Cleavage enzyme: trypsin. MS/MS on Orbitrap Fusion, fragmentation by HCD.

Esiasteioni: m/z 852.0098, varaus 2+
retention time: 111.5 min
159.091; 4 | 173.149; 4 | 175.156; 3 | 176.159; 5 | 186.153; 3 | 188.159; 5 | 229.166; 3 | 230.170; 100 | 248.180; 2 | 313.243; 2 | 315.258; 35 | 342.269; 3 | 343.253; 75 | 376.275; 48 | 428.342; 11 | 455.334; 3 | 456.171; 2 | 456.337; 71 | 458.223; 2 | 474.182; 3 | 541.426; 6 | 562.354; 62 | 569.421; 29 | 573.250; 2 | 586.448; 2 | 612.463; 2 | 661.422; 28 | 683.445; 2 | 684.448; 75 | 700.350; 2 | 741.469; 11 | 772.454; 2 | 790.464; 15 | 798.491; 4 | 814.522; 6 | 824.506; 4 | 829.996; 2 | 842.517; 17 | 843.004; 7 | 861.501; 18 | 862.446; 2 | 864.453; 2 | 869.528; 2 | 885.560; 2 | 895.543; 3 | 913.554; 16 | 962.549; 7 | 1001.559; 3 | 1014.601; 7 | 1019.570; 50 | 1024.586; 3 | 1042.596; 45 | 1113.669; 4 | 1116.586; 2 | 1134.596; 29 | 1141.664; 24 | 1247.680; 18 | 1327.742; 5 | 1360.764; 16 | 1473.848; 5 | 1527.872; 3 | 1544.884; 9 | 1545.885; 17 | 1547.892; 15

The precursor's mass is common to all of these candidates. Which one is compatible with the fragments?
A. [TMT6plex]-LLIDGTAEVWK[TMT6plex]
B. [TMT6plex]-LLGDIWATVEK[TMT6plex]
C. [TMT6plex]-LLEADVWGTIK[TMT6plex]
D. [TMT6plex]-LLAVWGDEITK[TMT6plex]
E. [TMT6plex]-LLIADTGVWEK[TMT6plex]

Candidate A, [TMT6plex]-LLIDGTAEVWK[TMT6plex]. Counting the matched b and y ions gives 20 for A, 8 for B, 6 for C, 7 for D and 10 for E.

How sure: 99%
Annotation:
159.091: imm. W
230.170: tag ion
315.258: a1
343.253: b1
376.275: y1
428.342: a2
456.337: b2
541.426: a3
562.354: y2
569.421: b3
661.422: y3
684.448: b4
741.469: b5
772.454: y4-H2O
790.464: y4
814.522: a6
824.506: b6-H2O
842.517: b6
843.004: p-H2O++
861.501: y5
885.560: a7
895.543: b7-H2O
913.554: b7
962.549: y6
1001.559: y7-H2O
1014.601: a8
1019.570: y7
1024.586: b8-H2O
1042.596: b8
1113.669: a9
1116.586: y8-H2O
1134.596: y8
1141.664: b9
1247.680: y9
1327.742: b10
1360.764: y10